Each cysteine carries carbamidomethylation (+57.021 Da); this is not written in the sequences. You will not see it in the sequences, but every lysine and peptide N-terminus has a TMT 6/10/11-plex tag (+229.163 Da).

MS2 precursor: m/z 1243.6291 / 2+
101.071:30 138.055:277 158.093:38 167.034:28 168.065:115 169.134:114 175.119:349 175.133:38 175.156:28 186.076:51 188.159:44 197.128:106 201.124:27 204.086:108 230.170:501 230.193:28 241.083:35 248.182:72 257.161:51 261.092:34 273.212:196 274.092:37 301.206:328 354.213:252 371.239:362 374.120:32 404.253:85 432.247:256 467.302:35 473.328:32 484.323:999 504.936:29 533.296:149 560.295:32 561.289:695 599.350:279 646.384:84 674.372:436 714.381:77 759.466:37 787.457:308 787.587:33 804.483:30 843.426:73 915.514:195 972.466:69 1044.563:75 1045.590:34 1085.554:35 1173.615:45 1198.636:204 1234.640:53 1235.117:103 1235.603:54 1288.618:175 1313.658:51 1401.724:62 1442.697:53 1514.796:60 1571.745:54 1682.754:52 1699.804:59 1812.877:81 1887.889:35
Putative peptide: AMELLQEEDLIEEDDIPVR (99%)
Mods: only the fixed ones
Calculated monoisotopic mass: 2485.2461 Da
Error: -1.0 ppm
Matched intensity: 86%
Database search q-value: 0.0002
Stretches of unproven order: P17-V18
Marked peaks: 101.071: immonium Q, 158.093: y1-NH3, 169.134: int. PV-CO, 175.119: y1, 197.128: int. PV, 230.170: tag ion, 257.161: y2-NH3, 261.092: int. ME, 273.212: a1, 301.206: b1, 354.213: y3-NH3, 371.239: y3, 374.120: int. EED, 404.253: a2, 432.247: b2, 467.302: y4-NH3, 484.323: y4, 533.296: a3, 561.289: b3, 599.350: y5, 674.372: b4, 714.381: y6, 759.466: a5, 787.457: b5, 843.426: y7, 915.514: b6, 972.466: y8, 1044.563: b7, 1085.554: y9, 1173.615: b8, 1198.636: y10, 1234.640: parent-H2O^2+, 1235.117: parent-NH3^2+, 1288.618: b9, 1313.658: y11, 1401.724: b10, 1442.697: y12, 1514.796: b11, 1571.745: y13, 1682.754: y14-NH3, 1699.804: y14, 1812.877: y15, 1887.889: b14

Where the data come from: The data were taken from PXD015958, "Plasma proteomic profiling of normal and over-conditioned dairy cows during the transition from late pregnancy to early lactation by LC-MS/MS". Species: Bos taurus. Experimental condition: strain: Holstein; material: blood plasma. Cleavage enzyme: trypsin. Run on Q Exactive Plus.